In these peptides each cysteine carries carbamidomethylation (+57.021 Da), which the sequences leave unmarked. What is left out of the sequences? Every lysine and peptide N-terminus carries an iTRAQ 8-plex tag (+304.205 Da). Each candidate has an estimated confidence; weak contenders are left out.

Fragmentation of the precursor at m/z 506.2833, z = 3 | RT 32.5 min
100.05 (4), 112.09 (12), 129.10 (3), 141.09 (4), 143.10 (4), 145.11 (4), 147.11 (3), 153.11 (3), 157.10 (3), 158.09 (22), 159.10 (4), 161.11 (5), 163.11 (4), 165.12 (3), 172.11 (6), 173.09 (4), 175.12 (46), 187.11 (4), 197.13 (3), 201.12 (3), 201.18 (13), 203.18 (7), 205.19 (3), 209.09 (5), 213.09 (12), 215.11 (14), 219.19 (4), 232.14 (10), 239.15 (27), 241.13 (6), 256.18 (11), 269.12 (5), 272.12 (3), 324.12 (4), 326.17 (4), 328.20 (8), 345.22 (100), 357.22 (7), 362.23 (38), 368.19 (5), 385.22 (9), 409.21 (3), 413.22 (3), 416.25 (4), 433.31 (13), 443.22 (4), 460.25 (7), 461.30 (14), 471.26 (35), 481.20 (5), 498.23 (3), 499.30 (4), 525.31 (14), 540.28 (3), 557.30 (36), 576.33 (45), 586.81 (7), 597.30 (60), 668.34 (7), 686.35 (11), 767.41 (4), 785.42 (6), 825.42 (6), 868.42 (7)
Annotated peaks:
175.12  y1 +R
232.14  y2 +G
345.22  y3 +I
460.25  y4 +D
557.30  y5 +P
686.35  y6 +E
471.26  y8^2 +VR
362.23  b1 +G
461.30  b2 +V
576.33  b3 +D
416.25  b5^2 +VR
586.81  b8^2 +EPD
158.09  y1-NH3
215.11  y2-NH3
328.20  y3-NH3
443.22  y4-NH3
540.28  y5-NH3
668.34  y6-H2O
825.42  y7-NH3
413.22  y7-NH3^2
433.31  a2
213.09  internal PD
256.18  internal VR
326.17  internal PDI
385.22  internal VRE
498.23  internal REPD
112.09  R-NH3 immonium
Top hit: GVDVREPDIGR, probability 0.99
Calculated monoisotopic mass: 1515.8312 Da
Precursor mass error: -2.1 ppm
Matched intensity: 66%
Cleavages seen: 9 of 10
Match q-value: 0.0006
Source protein: C-type mannose receptor 2 (Mrc2, Q4TU93)
Protein positions: 812-822
Measured neutral mass: 1515.828 Da

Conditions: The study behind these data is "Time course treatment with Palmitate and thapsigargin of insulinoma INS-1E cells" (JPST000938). Organism of origin: Rattus rattus. Conditions of this sample: material: INS-1E insulinoma cells; strain: INS-1E. Cleaved with trypsin. Instrument: LTQ Orbitrap Velos, HCD.